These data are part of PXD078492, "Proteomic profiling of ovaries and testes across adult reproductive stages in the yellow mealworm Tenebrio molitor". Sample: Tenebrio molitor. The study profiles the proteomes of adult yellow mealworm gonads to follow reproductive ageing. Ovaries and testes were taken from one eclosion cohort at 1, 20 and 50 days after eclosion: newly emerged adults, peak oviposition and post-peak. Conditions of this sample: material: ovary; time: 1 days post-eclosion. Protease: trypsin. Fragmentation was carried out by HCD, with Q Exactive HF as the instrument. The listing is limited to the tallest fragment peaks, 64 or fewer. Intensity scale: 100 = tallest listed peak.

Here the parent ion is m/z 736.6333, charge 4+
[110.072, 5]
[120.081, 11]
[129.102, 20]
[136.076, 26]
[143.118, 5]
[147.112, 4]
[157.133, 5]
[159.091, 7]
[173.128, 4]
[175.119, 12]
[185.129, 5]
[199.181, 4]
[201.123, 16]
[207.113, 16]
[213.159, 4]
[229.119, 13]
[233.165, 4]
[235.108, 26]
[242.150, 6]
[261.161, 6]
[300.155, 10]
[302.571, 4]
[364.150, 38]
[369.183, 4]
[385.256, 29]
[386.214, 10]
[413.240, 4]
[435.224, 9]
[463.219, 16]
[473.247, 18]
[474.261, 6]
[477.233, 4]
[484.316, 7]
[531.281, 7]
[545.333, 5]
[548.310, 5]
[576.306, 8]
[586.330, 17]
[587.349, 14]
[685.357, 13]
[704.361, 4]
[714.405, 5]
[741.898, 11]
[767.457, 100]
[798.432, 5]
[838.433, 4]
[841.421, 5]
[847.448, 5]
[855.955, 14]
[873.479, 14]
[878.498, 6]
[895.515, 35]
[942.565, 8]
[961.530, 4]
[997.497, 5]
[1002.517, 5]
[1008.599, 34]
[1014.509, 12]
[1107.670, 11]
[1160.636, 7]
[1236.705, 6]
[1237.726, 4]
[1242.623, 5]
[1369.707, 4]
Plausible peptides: no confident match
Measured neutral mass: 2942.504 Da